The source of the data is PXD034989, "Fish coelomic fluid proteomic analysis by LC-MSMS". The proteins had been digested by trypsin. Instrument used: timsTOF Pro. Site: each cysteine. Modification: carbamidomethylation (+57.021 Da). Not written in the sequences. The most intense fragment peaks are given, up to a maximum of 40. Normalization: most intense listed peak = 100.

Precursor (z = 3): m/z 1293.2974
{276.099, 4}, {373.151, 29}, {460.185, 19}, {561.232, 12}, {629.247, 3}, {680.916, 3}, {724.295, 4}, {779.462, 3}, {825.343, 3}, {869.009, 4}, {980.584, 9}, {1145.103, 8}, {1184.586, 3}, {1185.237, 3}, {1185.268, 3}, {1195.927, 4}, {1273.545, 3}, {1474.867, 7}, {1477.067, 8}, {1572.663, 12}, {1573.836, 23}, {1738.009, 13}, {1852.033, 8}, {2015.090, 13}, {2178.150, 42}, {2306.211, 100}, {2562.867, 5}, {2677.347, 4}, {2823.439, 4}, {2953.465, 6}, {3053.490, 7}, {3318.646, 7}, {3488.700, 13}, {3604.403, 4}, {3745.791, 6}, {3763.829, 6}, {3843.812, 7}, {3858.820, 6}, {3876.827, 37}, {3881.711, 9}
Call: QVLAVNNLKPAVINVYDYYQPSDAFETTYTSPCP [0.90]
Molecular formula: C176H261N41O56S
Monoisotopic mass: 3876.8557 Da
Precursor mass error: +3.8 ppm
Share of listed intensity explained: 67%
Order not fixed by the main ion series: Q1-K9, P10-I13, V15-Y16, P21-D23, A24-F25, E26-T27, C33-P34
Fragment annotation:
* 276.099 = y2+
* 373.151 = y3+
* 460.185 = y4+
* 561.232 = y5+
* 724.295 = y6+
* 825.343 = y7+
* 1273.545 = y11+
* 1572.663 = y14+
* 980.584 = b9+
* 680.916 = b13++
* 1474.867 = b14+
* 869.009 = b16++
* 1852.033 = b17+
* 2015.090 = b18+
* 2178.150 = b19+
* 2306.211 = b20+
* 2823.439 = b25+
* 3053.490 = b27+
* 1145.103 = b20-NH3++
* 3488.700 = b31-NH3+
* 3745.791 = b33-NH3+